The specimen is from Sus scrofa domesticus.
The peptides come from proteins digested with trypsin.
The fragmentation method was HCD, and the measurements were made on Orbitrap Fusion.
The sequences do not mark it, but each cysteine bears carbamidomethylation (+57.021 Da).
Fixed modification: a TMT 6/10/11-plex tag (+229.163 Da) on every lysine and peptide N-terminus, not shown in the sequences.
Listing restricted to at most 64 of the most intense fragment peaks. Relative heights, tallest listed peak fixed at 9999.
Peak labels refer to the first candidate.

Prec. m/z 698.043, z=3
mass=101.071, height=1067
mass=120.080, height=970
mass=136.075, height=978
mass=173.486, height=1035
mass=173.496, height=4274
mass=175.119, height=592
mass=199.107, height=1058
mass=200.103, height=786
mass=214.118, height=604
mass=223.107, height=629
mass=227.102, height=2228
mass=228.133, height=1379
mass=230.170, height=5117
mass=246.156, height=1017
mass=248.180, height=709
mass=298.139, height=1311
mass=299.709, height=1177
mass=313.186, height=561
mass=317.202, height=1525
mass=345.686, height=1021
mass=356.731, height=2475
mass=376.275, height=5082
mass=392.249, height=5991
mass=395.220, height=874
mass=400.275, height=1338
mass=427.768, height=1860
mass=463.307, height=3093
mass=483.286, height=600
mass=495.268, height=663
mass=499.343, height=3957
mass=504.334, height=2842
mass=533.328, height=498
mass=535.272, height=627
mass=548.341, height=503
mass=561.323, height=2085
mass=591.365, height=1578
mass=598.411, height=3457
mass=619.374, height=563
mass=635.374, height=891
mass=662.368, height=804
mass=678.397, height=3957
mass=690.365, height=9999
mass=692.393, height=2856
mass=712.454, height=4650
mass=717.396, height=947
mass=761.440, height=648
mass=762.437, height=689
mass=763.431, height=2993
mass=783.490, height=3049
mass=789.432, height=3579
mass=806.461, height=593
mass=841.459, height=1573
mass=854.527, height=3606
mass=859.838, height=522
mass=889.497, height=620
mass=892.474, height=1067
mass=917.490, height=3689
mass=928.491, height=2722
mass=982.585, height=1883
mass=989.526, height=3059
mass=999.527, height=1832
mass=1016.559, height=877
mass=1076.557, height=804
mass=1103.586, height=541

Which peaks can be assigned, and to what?
m/z 690.365: b4
m/z 230.170: tag ion
m/z 376.275: y1
m/z 917.490: b6
m/z 789.432: b5
m/z 989.526: y7
m/z 763.431: y5
m/z 692.393: y4
m/z 504.334: y2
m/z 561.323: b3
m/z 999.527: b7-NH3
m/z 317.202: b1
m/z 298.139: int PEA
m/z 101.071: imm Q
m/z 892.474: y6
m/z 120.080: imm F
m/z 635.374: y3
m/z 1016.559: b7
m/z 1076.557: y8
m/z 662.368: a4
m/z 495.268: y7^2
m/z 761.440: a5
m/z 889.497: a6
m/z 1103.586: b8
m/z 533.328: a3

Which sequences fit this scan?
SPFEVQVSPEAGMQK - very high
Looks chimeric with: AVVVNAAQLASYSQSK/3 at m/z 698.74, with b2 400.275, y2 463.307, b3 499.343, y3 591.365, b4 598.411, y4 678.397, b5 712.454, b6 783.490, y5 841.459, b7 854.527, y6 928.491, b8 982.585